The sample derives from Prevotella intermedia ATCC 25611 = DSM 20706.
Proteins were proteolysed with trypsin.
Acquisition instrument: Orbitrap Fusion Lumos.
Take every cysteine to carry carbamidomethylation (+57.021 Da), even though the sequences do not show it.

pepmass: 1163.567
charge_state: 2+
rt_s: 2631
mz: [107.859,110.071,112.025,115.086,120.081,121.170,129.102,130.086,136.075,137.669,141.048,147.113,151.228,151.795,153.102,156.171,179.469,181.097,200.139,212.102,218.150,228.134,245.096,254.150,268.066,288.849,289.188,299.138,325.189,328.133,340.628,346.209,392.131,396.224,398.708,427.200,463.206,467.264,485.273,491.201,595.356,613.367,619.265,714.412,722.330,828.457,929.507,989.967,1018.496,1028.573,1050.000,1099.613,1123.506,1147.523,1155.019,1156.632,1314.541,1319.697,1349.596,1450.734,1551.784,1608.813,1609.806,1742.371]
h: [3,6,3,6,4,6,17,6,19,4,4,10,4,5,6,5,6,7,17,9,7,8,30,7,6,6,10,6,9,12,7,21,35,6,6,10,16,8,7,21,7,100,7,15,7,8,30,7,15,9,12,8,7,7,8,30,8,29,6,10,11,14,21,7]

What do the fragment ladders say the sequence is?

The 2+ precursor at m/z 1163.567 corresponds to a neutral mass of 2325.119 Da.

For the y series, read from the C-terminus and start from water plus a proton (19.018):
y1 147.113: +128.095 = K
y2 218.150: +71.037 = A
y3 289.188: +71.038 = A
y4 346.209: +57.021 = G
y? 613.367: +267.158 = a gap (residues unknown)
y? 714.412: +101.045 = T
y? 828.457: +114.045 = N
y? 929.507: +101.050 = T
y? 1028.573: +99.066 = V
y? 1099.613: +71.040 = A
y? 1156.632: +57.019 = G
y? 1319.697: +163.065 = Y
y? 1450.734: +131.037 = M
y? 1551.784: +101.050 = T
y? 1608.813: +57.029 = G
Step from the final y ion to the whole peptide (MH+): 717.31 = a gap (residues unknown)

In the b series, reading runs from the N-terminus and begins at a proton (1.007):
b2 228.134: +227.127 = tentatively A + R, or L/I + N, or Q + V, order unknown
b3 325.189: +97.055 = P
b5 619.265: +294.076 = perhaps M(+15.99) + M(+15.99)

Across the two ladders, b 619.265 to the complement of y 1608.813: 99.06 = V

Partial sequence: [227.127]P[294.076]VGTMYGAVTNT[267.158]GAAK.

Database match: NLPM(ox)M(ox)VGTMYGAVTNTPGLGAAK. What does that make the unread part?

NL weighs 227.127, for the gap of 227.127.
M(ox)M(ox) weighs 294.071, for the gap of 294.076.
PGL weighs 267.158, for the gap of 267.158.
The whole peptide comes to 2325.117 Da, against 2325.119 measured.

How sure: confident
Identified fragments: 147.113 y1+, 218.150 y2+, 289.188 y3+, 346.209 y4+, 613.367 y7+, 714.412 y8+, 828.457 y9+, 929.507 y10+, 1028.573 y11+, 1099.613 y12+, 1156.632 y13+, 1319.697 y14+, 1450.734 y15+, 1551.784 y16+, 1608.813 y17+, 1050.000 y21++, 228.134 b2+, 325.189 b3+, 619.265 b5+, 129.102 y1-H2O+, 130.086 y1-NH3+, 200.139 a2+, 245.096 internal-PM(ox), 392.131 internal-PM(ox)M(ox), 396.224 internal-PGLGA, 467.264 internal-PGLGAA, 491.201 internal-PM(ox)M(ox)V, 136.075 imm. Y, 1609.806 y17+ iso1